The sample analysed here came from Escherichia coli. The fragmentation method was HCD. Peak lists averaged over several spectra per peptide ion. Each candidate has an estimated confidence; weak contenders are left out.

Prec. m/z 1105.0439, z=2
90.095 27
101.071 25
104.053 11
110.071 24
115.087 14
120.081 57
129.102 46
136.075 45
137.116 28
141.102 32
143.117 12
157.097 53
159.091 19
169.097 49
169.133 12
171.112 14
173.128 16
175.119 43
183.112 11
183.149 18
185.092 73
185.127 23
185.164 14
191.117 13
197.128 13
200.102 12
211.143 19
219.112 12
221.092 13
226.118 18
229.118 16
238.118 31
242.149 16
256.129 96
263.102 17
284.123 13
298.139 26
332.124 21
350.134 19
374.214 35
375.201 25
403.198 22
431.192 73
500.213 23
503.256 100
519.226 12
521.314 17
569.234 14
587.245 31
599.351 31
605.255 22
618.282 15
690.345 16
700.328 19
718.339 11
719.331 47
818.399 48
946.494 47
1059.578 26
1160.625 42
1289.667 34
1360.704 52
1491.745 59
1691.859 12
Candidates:
1. SPAFDSIMAETLKVTDEAQR (firm)
PTMs: none
Formula: C94H153N25O34S
Monoisotopic mass: 2208.0732 Da
Intensity explained: 71%
Backbone bonds with an ion: 17 of 19
Protein: Periplasmic oligopeptide-binding protein OppA (oppA, P23843)
Location: 469-488
Residues whose order the peaks leave open: S1-P2, A18-Q19
Identified fragments:
- y1, 175.119
- y3, 374.214
- y4, 503.256
- y5, 618.282
- y6, 719.331
- y7, 818.399
- y8, 946.494
- y9, 1059.578
- y10, 1160.625
- y11, 1289.667
- y12, 1360.704
- y13, 1491.745
- y15, 1691.859
- b2, 185.092
- b3, 256.129
- b4, 403.198
- b6, 605.255
- b7, 718.339
- b3-H2O, 238.118
- b5-H2O, 500.213
- b6-H2O, 587.245
- b7-H2O, 700.328
- a2, 157.097
- a4, 375.201
- a7, 690.345
- int PA-CO, 141.102
- int PA, 169.097
- int AF-CO, 191.117
- int AQ, 200.102
- int AF, 219.112
- int FD, 263.102
- int MAE, 332.124
- int FDS, 350.134
- int PAFD, 431.192
- imm. Q, 101.071
- imm. M, 104.053
- imm. F, 120.081